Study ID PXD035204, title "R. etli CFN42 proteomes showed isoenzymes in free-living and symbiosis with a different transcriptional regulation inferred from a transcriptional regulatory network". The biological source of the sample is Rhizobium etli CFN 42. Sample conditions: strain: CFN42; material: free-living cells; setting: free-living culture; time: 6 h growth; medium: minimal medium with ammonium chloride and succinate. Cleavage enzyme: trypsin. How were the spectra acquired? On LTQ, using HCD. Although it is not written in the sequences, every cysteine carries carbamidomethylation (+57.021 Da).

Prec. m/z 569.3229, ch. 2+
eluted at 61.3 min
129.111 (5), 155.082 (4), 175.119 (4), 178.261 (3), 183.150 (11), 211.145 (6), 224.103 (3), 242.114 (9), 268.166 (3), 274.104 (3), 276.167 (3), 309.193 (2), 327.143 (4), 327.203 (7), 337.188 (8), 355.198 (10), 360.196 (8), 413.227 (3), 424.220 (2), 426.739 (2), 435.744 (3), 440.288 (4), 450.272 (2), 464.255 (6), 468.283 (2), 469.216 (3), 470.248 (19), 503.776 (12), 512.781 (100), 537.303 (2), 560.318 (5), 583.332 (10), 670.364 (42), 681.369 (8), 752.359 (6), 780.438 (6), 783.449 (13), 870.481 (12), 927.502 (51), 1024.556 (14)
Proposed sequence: LPGSISIGHTR (very strong, 99%)
PTMs: none
Cleavages seen: 10 of 10
Source protein: Amidophosphoribosyltransferase (purF, P77935)
Measured neutral mass: 1136.631 Da
Order not fixed by the main ion series: none
Assignments:
y10²⁺ 512.781
y9 927.502
y6 670.364
y4 470.248
y10 1024.556
y7 783.449
y10-H2O²⁺ 503.776
y8 870.481
a2 183.150
b4 355.198
y5 583.332
int. PGS 242.114
b4-H2O 337.188
a4 327.203
b2 211.145
y9²⁺ 464.255
p-H2O²⁺ 560.318
int. PG 155.082
y1 175.119
a5 440.288
y2 276.167
y8²⁺ 435.744
int. PGS-H2O 224.103
y3 413.227
b3 268.166
b5 468.283
y8-H2O²⁺ 426.739
b6-H2O 537.303
b5-H2O 450.272